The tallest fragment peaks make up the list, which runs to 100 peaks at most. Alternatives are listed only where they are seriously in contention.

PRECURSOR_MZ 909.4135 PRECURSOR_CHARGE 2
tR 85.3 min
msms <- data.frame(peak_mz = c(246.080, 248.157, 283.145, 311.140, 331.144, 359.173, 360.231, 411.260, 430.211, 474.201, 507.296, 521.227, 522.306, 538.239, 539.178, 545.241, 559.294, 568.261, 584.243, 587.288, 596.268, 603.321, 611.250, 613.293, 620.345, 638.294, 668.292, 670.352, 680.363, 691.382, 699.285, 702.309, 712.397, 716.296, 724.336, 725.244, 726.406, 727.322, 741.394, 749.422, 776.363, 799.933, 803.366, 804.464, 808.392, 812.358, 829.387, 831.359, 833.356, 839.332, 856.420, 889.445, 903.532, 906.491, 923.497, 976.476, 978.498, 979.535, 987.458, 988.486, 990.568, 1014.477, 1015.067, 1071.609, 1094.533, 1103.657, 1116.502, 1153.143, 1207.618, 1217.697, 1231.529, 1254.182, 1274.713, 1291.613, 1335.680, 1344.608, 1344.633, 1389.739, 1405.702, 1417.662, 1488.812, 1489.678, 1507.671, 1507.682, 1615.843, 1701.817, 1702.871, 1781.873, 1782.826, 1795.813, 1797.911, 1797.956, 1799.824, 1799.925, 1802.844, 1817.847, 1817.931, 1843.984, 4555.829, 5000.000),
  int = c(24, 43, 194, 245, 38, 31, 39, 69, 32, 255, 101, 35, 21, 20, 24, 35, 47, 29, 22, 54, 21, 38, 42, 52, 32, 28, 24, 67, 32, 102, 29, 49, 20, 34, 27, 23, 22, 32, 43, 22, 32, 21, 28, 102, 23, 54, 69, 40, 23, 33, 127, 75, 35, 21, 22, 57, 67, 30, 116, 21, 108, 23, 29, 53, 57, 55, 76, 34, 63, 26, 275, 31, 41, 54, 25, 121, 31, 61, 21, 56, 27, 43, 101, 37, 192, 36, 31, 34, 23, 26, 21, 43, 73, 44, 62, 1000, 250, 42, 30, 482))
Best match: YFYIDEMDAYFVNK
Reliability: almost certain, 99%
Elemental formula: C87H116N16O25S
Calculated monoisotopic mass: 1816.8018 Da
Error: +5.8 ppm
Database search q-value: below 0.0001
Measured neutral mass: 1816.812 Da
Order not fixed by the main ion series: Y1-F2, V12-K14
Marked peaks:
1231.529 y10
474.201 b3
311.140 b2
283.145 a2
856.420 y7
1344.608 y11
987.458 y8
507.296 y4
1116.502 y9
670.352 y5
587.288 b4
702.309 b5
559.294 a4
741.394 y6
1489.678 y12-H2O
831.359 b6
360.231 y3
1507.682 y12
521.227 internal-YIDE
803.366 a6

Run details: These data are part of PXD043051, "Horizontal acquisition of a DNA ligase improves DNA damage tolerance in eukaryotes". Sampled organism(s): Adineta vaga. Conditions of this sample: material: whole animal soluble protein extract. Proteolysis was carried out with trypsin. MS instrument: timsTOF Pro.